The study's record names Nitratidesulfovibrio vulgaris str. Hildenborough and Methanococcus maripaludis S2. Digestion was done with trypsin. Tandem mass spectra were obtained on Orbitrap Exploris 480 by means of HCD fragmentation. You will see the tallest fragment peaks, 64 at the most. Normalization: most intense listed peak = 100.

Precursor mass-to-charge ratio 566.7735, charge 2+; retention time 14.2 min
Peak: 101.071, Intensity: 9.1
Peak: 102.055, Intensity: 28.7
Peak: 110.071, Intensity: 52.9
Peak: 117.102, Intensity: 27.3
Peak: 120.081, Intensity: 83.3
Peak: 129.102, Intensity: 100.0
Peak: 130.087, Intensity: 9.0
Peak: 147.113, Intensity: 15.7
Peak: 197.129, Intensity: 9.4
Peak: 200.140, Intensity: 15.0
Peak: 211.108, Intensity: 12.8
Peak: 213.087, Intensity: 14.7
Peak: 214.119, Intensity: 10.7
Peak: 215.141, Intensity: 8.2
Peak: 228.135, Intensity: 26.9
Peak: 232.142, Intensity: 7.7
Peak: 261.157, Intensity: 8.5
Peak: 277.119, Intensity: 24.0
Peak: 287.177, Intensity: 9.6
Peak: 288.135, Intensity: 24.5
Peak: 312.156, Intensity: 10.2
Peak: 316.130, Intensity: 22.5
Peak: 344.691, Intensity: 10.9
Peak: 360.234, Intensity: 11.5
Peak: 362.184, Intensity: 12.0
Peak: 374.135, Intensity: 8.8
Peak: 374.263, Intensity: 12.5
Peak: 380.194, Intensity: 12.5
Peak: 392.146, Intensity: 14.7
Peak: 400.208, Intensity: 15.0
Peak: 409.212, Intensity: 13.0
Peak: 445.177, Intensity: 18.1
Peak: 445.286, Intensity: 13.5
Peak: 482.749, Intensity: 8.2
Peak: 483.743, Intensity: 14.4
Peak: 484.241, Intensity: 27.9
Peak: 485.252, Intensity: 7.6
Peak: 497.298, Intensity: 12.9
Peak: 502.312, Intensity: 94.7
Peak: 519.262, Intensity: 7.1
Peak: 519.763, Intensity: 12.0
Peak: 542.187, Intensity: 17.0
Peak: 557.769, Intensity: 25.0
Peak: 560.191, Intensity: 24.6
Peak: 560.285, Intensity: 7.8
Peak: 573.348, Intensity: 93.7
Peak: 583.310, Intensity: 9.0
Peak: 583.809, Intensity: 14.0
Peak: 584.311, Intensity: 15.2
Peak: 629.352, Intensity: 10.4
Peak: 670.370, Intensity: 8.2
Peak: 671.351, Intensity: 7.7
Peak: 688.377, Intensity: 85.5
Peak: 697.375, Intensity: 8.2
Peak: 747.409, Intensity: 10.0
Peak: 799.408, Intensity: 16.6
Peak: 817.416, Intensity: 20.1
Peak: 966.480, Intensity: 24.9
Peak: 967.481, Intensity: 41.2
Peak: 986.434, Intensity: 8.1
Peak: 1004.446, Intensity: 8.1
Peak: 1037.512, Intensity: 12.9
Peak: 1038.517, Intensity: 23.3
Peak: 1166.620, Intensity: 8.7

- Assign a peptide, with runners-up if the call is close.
    (-17.03)-QGFEDAGAARK: confident, 99%

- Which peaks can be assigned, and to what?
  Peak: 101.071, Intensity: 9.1 immonium Q
Peak: 102.055, Intensity: 28.7 immonium E
Peak: 110.071, Intensity: 52.9 n/a
Peak: 117.102, Intensity: 27.3 n/a
Peak: 120.081, Intensity: 83.3 immonium F
Peak: 129.102, Intensity: 100.0 y1-H2O
Peak: 130.087, Intensity: 9.0 y1-NH3
Peak: 147.113, Intensity: 15.7 y1
Peak: 197.129, Intensity: 9.4 n/a
Peak: 200.140, Intensity: 15.0 n/a
Peak: 211.108, Intensity: 12.8 n/a
Peak: 213.087, Intensity: 14.7 n/a
Peak: 214.119, Intensity: 10.7 n/a
Peak: 215.141, Intensity: 8.2 n/a
Peak: 228.135, Intensity: 26.9 n/a
Peak: 232.142, Intensity: 7.7 n/a
Peak: 261.157, Intensity: 8.5 n/a
Peak: 277.119, Intensity: 24.0 internal FE
Peak: 287.177, Intensity: 9.6 y6^2
Peak: 288.135, Intensity: 24.5 a3
Peak: 312.156, Intensity: 10.2 n/a
Peak: 316.130, Intensity: 22.5 b3
Peak: 344.691, Intensity: 10.9 y7^2
Peak: 360.234, Intensity: 11.5 n/a
Peak: 362.184, Intensity: 12.0 n/a
Peak: 374.135, Intensity: 8.8 internal FED-H2O
Peak: 374.263, Intensity: 12.5 n/a
Peak: 380.194, Intensity: 12.5 n/a
Peak: 392.146, Intensity: 14.7 internal FED
Peak: 400.208, Intensity: 15.0 y8-H2O^2
Peak: 409.212, Intensity: 13.0 y8^2
Peak: 445.177, Intensity: 18.1 b4
Peak: 445.286, Intensity: 13.5 y4
Peak: 482.749, Intensity: 8.2 y9^2
Peak: 483.743, Intensity: 14.4 n/a
Peak: 484.241, Intensity: 27.9 n/a
Peak: 485.252, Intensity: 7.6 n/a
Peak: 497.298, Intensity: 12.9 n/a
Peak: 502.312, Intensity: 94.7 y5
Peak: 519.262, Intensity: 7.1 n/a
Peak: 519.763, Intensity: 12.0 n/a
Peak: 542.187, Intensity: 17.0 b5-H2O
Peak: 557.769, Intensity: 25.0 precursor-H2O^2
Peak: 560.191, Intensity: 24.6 n/a
Peak: 560.285, Intensity: 7.8 n/a
Peak: 573.348, Intensity: 93.7 y6
Peak: 583.310, Intensity: 9.0 n/a
Peak: 583.809, Intensity: 14.0 n/a
Peak: 584.311, Intensity: 15.2 n/a
Peak: 629.352, Intensity: 10.4 n/a
Peak: 670.370, Intensity: 8.2 y7-H2O
Peak: 671.351, Intensity: 7.7 y7-NH3
Peak: 688.377, Intensity: 85.5 y7
Peak: 697.375, Intensity: 8.2 n/a
Peak: 747.409, Intensity: 10.0 n/a
Peak: 799.408, Intensity: 16.6 y8-H2O
Peak: 817.416, Intensity: 20.1 y8
Peak: 966.480, Intensity: 24.9 n/a
Peak: 967.481, Intensity: 41.2 n/a
Peak: 986.434, Intensity: 8.1 b10
Peak: 1004.446, Intensity: 8.1 n/a
Peak: 1037.512, Intensity: 12.9 n/a
Peak: 1038.517, Intensity: 23.3 n/a
Peak: 1166.620, Intensity: 8.7 n/a
Likely interfering peptide: VQLTQHSKPDVVVNIKAPNEEHKGR, charge 5, m/z 565.51; its peaks: b2 228.14, y2 232.14, y3 360.23, y4 497.30, y8 966.48, y9 1037.51